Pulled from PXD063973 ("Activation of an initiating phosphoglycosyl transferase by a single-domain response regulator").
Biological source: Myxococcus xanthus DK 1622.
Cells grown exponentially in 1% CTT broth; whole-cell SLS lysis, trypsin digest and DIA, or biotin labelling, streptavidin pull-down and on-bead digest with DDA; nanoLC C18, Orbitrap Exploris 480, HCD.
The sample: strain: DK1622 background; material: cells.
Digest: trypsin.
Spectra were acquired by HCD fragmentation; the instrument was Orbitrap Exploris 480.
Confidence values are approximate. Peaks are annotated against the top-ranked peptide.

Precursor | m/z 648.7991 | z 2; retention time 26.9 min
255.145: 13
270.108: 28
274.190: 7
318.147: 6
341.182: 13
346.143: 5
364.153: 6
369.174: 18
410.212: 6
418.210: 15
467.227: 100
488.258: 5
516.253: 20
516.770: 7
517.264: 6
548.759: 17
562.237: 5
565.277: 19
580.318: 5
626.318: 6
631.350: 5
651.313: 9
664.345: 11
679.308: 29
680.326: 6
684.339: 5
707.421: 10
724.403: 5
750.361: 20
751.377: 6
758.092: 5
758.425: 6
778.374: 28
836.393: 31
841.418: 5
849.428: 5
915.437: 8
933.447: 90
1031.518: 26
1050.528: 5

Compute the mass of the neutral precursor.
1295.584 Da, i.e. (m/z − 1.00728) × 2.

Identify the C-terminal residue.
Histidine, i.e. H.

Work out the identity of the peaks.
y2	255.145
y3	418.210
y4	565.277
y5	664.345
y7	836.393
y8	933.447
y8(2+)	467.227
y9(2+)	548.759
b3	364.153
y8-18	915.437
b3-18	346.143
int PGD	270.108
int YPG	318.147
int PGDV	369.174
int PGDVFY	679.308

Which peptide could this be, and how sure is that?
EAYPGDVFYVH
Confidence: 99%

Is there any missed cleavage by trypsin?
Missed sites: 0.